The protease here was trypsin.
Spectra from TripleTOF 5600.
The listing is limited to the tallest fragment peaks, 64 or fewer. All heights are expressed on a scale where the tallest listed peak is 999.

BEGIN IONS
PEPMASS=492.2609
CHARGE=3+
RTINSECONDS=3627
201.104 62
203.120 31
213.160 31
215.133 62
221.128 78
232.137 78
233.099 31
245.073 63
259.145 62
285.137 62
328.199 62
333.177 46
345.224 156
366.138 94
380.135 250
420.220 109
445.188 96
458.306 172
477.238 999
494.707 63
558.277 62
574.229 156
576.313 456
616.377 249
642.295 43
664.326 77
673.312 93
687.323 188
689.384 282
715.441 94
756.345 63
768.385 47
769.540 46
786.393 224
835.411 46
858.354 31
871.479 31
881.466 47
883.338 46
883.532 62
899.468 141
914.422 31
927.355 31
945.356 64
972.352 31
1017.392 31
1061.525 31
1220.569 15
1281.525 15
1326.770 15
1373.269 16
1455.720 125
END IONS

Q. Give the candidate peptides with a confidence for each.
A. TDIDEIVLVGGSTR (99%)

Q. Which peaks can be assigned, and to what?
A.
213.160  int(IV)
245.073  int(DE)
259.145  y2-NH3
420.220  y4
445.188  b4
477.238  y5
574.229  b5
576.313  y6
687.323  b6
689.384  y7
768.385  b7-H2O
786.393  b7
881.466  b8-H2O
883.532  y9-H2O
899.468  b8